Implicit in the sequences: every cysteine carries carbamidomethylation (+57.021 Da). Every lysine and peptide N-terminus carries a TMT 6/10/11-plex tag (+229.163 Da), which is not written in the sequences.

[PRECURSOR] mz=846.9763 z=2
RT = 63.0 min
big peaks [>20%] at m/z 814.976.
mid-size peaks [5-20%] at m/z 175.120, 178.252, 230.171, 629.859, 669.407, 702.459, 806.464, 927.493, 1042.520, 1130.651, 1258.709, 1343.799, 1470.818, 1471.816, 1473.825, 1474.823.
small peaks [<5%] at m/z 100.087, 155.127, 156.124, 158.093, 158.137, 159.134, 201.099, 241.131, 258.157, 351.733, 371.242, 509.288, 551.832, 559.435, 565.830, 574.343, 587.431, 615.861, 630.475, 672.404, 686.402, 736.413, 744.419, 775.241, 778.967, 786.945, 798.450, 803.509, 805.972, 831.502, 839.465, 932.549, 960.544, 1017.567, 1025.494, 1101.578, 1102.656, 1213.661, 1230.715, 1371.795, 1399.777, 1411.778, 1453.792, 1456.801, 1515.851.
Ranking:
1) KDEEGLQIM[+15.9949]R	confident, 99%
Modifications: oxidation on M9 | Elemental formula: C66[13C]8H127N17[15N]2O23S | Calculated monoisotopic mass: 1691.9282 Da | Mass error: +5.8 ppm | Intensity explained: 67% | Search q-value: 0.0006 | Taxon: Desulfitobacterium hafniense | Observed mass: 1691.938 Da | Residues whose order the peaks leave open: none
Peak assignments:
y1-NH3	158.093
y1	175.120
whole tag	230.171
y2-CH4SO	258.157
y3-CH4SO	371.242
b5++	509.288
a1	559.435
b6++	565.830
b1	587.431
b7++	629.859
y6-CH4SO	669.407
b8++	686.402
b2	702.459
y7-CH4SO	798.450
a3	803.509
precursor-CH4SO++	814.976
b3	831.502
y8-CH4SO	927.493
a4	932.549
b4	960.544
b5	1017.567
y9-CH4SO	1042.520
a6	1102.656
b6	1130.651
a7	1230.715
b7	1258.709
a8	1343.799
b8	1371.795

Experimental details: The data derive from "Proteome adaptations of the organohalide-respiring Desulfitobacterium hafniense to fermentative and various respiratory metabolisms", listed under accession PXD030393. The sample analysed here came from Desulfitobacterium hafniense DCB-2. Sample conditions: strain: DCB-2; material: cells; extract: OFF-Gel peptide fraction; fraction: 03. The digest was prepared with trypsin. Run on Orbitrap Fusion Lumos, fragmented with HCD.